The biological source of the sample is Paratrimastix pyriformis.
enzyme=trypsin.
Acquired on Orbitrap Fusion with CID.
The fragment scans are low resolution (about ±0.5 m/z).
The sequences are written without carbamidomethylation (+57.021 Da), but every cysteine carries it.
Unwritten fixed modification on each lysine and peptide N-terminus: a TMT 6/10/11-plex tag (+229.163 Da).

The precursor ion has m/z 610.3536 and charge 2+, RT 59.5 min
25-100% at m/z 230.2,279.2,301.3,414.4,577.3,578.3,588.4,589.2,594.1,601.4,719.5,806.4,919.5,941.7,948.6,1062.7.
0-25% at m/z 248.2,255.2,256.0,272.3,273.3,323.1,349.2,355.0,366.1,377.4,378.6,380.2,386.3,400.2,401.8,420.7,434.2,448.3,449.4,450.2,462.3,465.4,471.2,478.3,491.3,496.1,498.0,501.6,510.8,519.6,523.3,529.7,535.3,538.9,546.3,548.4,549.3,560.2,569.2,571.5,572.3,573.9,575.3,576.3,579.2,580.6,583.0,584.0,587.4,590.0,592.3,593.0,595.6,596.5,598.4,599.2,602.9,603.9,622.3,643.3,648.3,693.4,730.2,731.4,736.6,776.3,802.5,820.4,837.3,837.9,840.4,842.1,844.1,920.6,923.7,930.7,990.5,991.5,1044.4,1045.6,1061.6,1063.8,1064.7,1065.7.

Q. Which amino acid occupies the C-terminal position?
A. Arginine, written R.

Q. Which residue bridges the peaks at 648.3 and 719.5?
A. Subtraction gives 71.2, which matches the residue mass of alanine (A) (71.0).

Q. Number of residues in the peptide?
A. Residues: 9.

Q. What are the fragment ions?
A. y2-NH3 (255.2); y2 (272.3); a1 (273.3); b1 (301.3); a2 (386.3); y3 (400.2); b2 (414.4); y5 (572.3); b3 (577.3); parent-H2O^2 (601.4); y6 (643.3); b4 (648.3); b5 (719.5); b6-H2O (802.5); y7 (806.4); b6 (820.4); y8 (919.5); b7-H2O (930.7); b7 (948.6)

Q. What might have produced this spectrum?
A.
* AIYAATQPR, secure